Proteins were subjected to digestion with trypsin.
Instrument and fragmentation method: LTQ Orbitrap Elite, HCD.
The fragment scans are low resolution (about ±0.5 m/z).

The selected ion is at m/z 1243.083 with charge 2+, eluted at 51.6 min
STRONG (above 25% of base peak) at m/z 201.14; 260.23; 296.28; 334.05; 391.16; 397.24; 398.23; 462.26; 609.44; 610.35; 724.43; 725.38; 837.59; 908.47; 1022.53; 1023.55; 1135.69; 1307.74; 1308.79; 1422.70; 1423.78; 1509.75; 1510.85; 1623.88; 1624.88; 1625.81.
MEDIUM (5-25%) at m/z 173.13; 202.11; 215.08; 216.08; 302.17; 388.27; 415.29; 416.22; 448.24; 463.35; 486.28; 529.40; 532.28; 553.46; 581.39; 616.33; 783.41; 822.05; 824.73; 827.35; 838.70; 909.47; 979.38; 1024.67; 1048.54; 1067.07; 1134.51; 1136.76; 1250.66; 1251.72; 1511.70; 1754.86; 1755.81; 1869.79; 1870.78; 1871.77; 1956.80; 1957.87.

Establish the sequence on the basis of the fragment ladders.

Precursor m/z 1243.083, charge 2+, neutral mass 2484.151 Da.

Here is the y series, read from the C-terminus and starting from water plus a proton (19.018):
y2 260.23: +241.21 = maybe K/Q + L/I; order not shown
y3 391.16: +130.93 = M
y4 462.26: +71.10 = A
y5 609.44: +147.18 = F
y6 724.43: +114.99 = D
y7 837.59: +113.16 = L/I
y8 908.47: +70.88 = A
y9 1022.53: +114.06 = N
y10 1135.69: +113.16 = L/I
y11 1250.66: +114.97 = D
y12 1307.74: +57.08 = G
y13 1422.70: +114.96 = D
y14 1509.75: +87.05 = S
y15 1623.88: +114.13 = N
y16 1754.86: +130.98 = M
y17 1869.79: +114.93 = D
y18 1956.80: +87.01 = S
Interval from the last y ion to the full peptide (MH+): 528.36 = a gap of unknown composition

Start at 1.007 (a proton) and follow the b series from the N-terminus:
b2 201.14: +200.13 = maybe A + E, or C + P, or L/I + S, or T + V; order not shown
b4 415.29: +214.15 = maybe D + V, or L/I + T; order not shown
b5 529.40: +114.11 = N
b6 616.33: +86.93 = S

That gives [gap 200.13][gap 214.15]NSDMNSDGDLNALDFAM[gap 241.21]; these steps do not settle the rest. Read L as L or I.

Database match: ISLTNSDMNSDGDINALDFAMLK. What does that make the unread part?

200.13: IS, 200.116 by calculation
214.15: LT, 214.132 by calculation
241.21: LK, 241.179 by calculation
The whole peptide comes to 2484.151 Da, against 2484.151 measured.

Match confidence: secure
Fragment annotation:
260.23 y2 +LK
391.16 y3 +M
462.26 y4 +A
609.44 y5 +F
724.43 y6 +D
837.59 y7 +L
908.47 y8 +A
1022.53 y9 +N
1135.69 y10 +I
1250.66 y11 +D
1307.74 y12 +G
1422.70 y13 +D
1509.75 y14 +S
1623.88 y15 +N
1754.86 y16 +M
1869.79 y17 +D
1956.80 y18 +S
201.14 b2 +IS
415.29 b4 +LT
529.40 b5 +N
616.33 b6 +S
296.28 b3-H2O
397.24 b4-H2O
398.23 b4-NH3
173.13 a2
463.35 y4 isotope
610.35 y5 isotope
725.38 y6 isotope
838.70 y7 isotope
909.47 y8 isotope
1023.55 y9 isotope
1136.76 y10 isotope
1251.72 y11 isotope
1308.79 y12 isotope
1423.78 y13 isotope
1624.88 y15 isotope
1755.81 y16 isotope
1870.78 y17 isotope
1957.87 y18 isotope